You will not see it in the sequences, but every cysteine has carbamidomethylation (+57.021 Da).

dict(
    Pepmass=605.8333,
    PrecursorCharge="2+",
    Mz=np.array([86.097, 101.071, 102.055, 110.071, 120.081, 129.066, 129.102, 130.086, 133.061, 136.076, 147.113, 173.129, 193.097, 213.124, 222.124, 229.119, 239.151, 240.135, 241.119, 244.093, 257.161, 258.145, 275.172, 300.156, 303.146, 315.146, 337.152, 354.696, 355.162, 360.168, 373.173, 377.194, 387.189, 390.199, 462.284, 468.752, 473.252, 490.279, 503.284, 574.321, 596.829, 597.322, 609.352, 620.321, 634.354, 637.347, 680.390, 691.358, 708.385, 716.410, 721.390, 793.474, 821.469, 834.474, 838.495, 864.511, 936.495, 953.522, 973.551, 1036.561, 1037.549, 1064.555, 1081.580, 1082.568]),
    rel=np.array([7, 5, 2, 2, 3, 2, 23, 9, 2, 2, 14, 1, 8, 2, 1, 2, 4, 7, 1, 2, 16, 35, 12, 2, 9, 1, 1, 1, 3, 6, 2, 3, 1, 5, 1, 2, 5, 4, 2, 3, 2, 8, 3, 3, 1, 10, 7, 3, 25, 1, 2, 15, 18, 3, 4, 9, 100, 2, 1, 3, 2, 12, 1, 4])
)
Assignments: nothing assigned
What it could be: no reliable match
Precursor neutral mass: 1209.652 Da

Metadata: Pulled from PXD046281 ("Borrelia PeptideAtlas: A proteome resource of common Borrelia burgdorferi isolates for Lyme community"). The sample under study is from Borreliella burgdorferi. The sample: run type: fraction series; strain: B31-5A4; extract: total proteome, high pH reversed-phase fractionation; fraction: fraction 9.